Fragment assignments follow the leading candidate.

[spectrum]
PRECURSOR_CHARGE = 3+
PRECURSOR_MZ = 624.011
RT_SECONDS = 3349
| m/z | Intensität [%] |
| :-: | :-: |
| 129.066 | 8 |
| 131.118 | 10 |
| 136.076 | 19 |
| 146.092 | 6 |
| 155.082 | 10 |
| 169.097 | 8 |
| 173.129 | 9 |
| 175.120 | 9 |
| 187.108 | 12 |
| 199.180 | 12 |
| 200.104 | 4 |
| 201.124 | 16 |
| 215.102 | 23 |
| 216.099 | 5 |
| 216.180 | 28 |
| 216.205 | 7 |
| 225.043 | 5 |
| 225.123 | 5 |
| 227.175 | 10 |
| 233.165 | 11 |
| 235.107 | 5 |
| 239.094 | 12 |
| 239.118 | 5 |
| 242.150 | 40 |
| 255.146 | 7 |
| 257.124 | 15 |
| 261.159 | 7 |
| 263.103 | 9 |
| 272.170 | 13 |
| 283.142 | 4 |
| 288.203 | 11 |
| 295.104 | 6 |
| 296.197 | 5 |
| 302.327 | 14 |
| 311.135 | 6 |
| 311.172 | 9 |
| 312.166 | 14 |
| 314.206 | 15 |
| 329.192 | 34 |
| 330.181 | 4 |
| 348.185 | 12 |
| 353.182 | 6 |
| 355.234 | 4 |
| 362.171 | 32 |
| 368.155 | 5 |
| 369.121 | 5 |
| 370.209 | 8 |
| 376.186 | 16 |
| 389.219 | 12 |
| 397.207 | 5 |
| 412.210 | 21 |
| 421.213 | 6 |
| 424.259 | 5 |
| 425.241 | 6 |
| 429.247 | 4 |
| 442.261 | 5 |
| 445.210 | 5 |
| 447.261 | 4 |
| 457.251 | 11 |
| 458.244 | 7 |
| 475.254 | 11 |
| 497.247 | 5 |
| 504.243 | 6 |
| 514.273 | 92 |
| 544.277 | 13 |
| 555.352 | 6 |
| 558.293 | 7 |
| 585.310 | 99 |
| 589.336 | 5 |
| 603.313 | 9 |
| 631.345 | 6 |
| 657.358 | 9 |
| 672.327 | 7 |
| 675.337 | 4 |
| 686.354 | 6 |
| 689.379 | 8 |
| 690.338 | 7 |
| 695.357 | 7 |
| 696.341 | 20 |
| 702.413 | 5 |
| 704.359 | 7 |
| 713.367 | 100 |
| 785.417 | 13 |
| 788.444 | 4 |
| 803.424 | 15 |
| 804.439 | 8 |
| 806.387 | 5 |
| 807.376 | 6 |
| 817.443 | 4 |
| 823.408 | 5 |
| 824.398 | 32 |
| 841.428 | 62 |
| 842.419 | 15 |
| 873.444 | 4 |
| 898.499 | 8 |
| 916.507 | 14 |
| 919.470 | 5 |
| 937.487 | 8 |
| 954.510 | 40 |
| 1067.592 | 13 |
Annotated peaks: y1 at 175.120, y2 at 272.170, y3 at 329.192, y4 at 457.251, y5 at 514.273, y6 at 585.310, y7 at 713.367, y8 at 841.428, y8++ at 421.213, y9 at 954.510, y10 at 1067.592, b2 at 215.102, b3 at 362.171, b4 at 475.254, b5 at 603.313, b6 at 690.338, b7 at 803.424, b8 at 916.507, y2-NH3 at 255.146, y3-NH3 at 312.166, y5-NH3 at 497.247, y7-NH3 at 696.341, y8-NH3 at 824.398, y9-NH3 at 937.487, y13-H2O++ at 689.379, b6-H2O at 672.327, b7-H2O at 785.417, b8-H2O at 898.499, a2 at 187.108, a4 at 447.261, internal AG at 129.066, internal GP at 155.082, internal SL-CO at 173.129, internal LI-CO at 199.180, internal QA at 200.104, internal SL at 201.124, internal QS at 216.099, internal LI at 227.175, internal FL-CO at 233.165, internal DF-CO at 235.107, internal LQ at 242.150, internal QQ at 257.124, internal FL at 261.159, internal DF at 263.103, internal QGP at 283.142, internal SLI-H2O at 296.197, internal SLI at 314.206, internal ILQ at 355.234, internal LQQ at 370.209, internal DFL at 376.186, internal FLQ at 389.219, internal DFLQ at 504.243
Leading candidate: VDFLQSLILQQAGQGPR (prob. 0.99)
Calculated monoisotopic mass: 1869.0108 Da; Intensity explained: 72%; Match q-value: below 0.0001; Order not shown by the fragments: V1-D2

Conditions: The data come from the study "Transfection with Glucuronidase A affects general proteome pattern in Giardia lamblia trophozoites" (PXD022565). The sample derives from Giardia duodenalis assemblage B. Recorded for this sample: strain: WBC6; material: trophozoites; genotype: wild type (untransfected); medium: modified TYI-S-33. Proteolysis was carried out with trypsin. Mass spectrometer: Q Exactive HF. Fragmentation method: HCD.